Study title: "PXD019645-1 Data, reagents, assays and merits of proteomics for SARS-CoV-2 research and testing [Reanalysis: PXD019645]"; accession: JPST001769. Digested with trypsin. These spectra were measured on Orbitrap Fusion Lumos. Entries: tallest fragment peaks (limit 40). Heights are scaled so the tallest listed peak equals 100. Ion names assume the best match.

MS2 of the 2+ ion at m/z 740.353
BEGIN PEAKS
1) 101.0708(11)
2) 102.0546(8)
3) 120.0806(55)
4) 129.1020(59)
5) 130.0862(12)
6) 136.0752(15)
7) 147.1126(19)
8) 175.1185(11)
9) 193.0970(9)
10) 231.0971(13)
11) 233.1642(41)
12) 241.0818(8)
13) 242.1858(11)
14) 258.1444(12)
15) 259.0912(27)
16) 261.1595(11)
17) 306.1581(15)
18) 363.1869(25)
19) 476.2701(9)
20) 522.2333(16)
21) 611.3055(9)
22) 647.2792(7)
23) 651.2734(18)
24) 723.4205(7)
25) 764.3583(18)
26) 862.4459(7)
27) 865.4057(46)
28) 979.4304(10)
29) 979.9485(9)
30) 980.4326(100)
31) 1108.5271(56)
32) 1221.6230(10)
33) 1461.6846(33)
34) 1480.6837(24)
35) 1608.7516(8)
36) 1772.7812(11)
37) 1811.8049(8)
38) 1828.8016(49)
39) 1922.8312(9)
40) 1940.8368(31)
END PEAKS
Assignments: {"y1 +R": 175.1185, "y2 +M": 306.1581, "y4 +SE": 522.2333, "y5 +E": 651.2734, "y6 +L": 764.3583, "y7 +T": 865.4057, "y8 +D": 980.4326, "y9 +K": 1108.5271, "y10^2 +L": 611.3055, "b2 +EE": 259.0912, "b2-18": 241.0818, "a1": 102.0546, "a2": 231.0971, "int(LK)": 242.1858}
Candidate: EELKDTLESEMR (0.99)
Explained intensity: 42%